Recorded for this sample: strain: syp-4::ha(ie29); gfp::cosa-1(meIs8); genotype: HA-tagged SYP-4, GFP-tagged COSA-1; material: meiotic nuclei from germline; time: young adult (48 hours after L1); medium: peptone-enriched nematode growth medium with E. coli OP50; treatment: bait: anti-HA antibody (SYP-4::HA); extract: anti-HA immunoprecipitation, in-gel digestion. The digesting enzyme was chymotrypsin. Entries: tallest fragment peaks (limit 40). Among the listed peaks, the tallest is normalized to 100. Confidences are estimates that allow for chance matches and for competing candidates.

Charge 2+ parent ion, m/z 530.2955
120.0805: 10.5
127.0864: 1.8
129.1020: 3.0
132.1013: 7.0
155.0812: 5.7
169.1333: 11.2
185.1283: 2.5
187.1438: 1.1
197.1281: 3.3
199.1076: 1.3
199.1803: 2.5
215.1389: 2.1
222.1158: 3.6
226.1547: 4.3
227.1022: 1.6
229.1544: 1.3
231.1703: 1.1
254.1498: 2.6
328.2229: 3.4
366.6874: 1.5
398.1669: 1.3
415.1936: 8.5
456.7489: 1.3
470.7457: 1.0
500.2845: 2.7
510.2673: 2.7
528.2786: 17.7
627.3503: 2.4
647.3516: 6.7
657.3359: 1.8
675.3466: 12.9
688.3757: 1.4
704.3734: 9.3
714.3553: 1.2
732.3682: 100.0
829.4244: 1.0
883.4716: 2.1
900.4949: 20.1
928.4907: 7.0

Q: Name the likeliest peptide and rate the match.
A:
- REEIFGPVL [0.99]

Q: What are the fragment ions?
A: 132.10 -> y1; 231.17 -> y2; 328.22 -> y3; 415.19 -> b3; 528.28 -> b4; 675.35 -> b5; 732.37 -> b6; 366.69 -> b6^2+; 829.42 -> b7; 928.49 -> b8; 398.17 -> b3-NH3; 510.27 -> b4-H2O; 657.34 -> b5-H2O; 714.36 -> b6-H2O; 500.28 -> a4; 647.35 -> a5; 704.37 -> a6; 900.49 -> a8; 127.09 -> int(GP-CO); 155.08 -> int(GP); 169.13 -> int(PV-CO); 197.13 -> int(PV); 254.15 -> int(GPV); 120.08 -> imm(F)

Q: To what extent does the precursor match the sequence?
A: The error is +0.4 ppm, given a calculated m/z of 530.2953.

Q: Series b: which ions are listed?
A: b3, b4, b5, b6, b7 and b8.